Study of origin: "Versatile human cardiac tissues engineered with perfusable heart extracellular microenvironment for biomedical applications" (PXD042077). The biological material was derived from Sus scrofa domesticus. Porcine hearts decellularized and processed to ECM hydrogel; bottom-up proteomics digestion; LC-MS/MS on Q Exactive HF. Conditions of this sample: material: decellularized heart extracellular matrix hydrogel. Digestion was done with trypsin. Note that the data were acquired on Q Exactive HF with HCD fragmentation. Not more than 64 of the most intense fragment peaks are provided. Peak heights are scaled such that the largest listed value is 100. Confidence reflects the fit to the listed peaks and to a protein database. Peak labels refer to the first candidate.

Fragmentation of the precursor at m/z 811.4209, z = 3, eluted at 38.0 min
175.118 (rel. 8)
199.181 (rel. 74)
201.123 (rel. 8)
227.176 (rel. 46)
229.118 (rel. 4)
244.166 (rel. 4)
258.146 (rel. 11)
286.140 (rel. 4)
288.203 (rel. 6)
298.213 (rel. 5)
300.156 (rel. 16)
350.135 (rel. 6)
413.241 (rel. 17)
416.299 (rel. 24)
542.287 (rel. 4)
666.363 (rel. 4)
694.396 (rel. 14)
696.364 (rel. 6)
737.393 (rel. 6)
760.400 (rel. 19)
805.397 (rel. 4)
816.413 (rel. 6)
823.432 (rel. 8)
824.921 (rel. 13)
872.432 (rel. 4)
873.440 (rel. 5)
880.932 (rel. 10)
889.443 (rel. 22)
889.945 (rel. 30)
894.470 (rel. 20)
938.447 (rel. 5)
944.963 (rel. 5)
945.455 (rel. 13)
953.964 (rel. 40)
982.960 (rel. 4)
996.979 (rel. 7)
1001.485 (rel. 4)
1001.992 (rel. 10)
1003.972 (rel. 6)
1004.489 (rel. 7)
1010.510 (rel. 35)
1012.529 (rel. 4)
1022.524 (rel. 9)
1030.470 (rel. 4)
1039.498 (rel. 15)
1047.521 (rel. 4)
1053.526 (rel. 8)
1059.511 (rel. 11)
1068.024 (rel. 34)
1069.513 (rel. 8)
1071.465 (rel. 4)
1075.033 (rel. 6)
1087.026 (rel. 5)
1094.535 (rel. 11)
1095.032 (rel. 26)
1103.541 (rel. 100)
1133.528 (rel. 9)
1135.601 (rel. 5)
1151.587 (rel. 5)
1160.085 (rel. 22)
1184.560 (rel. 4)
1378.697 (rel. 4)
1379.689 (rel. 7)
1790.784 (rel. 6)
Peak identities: y3 +RLK 416.299, y5 +YD 694.396, y6 +E 823.432, y7 +A 894.470, y8 +Q 1022.524, y9 +L 1135.601, y12++ +NRN 760.400, y13++ +E 824.921, y14++ +E 889.443, y15++ +E 953.964, y16++ +L 1010.510, y17++ +D 1068.024, y18++ +A 1103.541, y19++ +L 1160.085, b2 +IL 227.176, b3 +A 298.213, b4 +D 413.241, b18++ 1087.026, y13-NH3++ 816.413, y14-NH3++ 880.932, y15-H2O++ 944.963, y15-NH3++ 945.455, y16-H2O++ 1001.485, y16-NH3++ 1001.992, y17-NH3++ 1059.511, y18-H2O++ 1094.535, y18-NH3++ 1095.032, y19-NH3++ 1151.587, a2 199.181, internal DL-CO 201.123, internal DL 229.118, internal LAD 300.156, y14++ isotope 889.945
First choice: ILADLEEENRNLQAEYDRLK (prob. 0.99)
Modifications: none
Chemical formula: C104H170N30O37
Precursor error: +2.7 ppm
Bonds covered: 15 of 19
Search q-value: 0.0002
Precursor neutral mass: 2431.241 Da
Stretches of unproven order: N9-N11, Y16-D17, L19-K20